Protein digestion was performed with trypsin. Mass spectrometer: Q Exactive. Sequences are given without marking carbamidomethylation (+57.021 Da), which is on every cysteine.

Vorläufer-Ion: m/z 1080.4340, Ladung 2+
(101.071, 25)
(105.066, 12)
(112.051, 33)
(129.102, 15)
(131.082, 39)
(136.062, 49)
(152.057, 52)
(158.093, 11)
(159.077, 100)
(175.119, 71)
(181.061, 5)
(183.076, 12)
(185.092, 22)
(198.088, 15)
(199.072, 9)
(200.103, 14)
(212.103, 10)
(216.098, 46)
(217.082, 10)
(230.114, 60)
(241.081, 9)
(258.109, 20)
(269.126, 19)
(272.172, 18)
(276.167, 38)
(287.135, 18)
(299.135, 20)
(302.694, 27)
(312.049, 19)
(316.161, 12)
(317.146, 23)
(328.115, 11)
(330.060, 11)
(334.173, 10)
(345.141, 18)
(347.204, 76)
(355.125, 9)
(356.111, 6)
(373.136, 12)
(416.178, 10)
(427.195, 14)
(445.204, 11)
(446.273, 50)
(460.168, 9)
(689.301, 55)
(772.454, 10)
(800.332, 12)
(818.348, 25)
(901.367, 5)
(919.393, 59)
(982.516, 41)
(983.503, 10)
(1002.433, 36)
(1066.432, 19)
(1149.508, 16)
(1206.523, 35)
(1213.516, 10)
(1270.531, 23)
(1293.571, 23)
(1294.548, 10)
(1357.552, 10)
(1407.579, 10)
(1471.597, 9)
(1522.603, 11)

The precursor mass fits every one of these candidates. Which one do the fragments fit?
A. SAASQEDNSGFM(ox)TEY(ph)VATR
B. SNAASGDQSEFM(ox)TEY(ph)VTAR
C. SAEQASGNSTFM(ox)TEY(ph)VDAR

A (SAASQEDNSGFM(ox)TEY(ph)VATR). Count the b and y ions that match: 15 for A, 8 for B and 3 for C.

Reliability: firm
Peak annotations:
imm Q	101.07
a2	131.08
y1-17	158.09
b2	159.08
y1	175.12
int SQ-18	198.09
b3-18	212.10
int SQ	216.10
b3	230.11
int QE	258.11
int ASQ-18	269.13
y2	276.17
int ASQ	287.14
b4-18	299.14
b4	317.15
int SQE	345.14
y3	347.20
int QED-18	355.13
int QED	373.14
int ASQE	416.18
b5-18	427.20
b5	445.20
y4	446.27
int SQED	460.17
y5	689.30
y6-18	800.33
y6	818.35
y7	919.39
y8-64	1002.43
y8	1066.43
y10-64	1206.52
y10	1270.53
y11	1357.55
y12	1471.60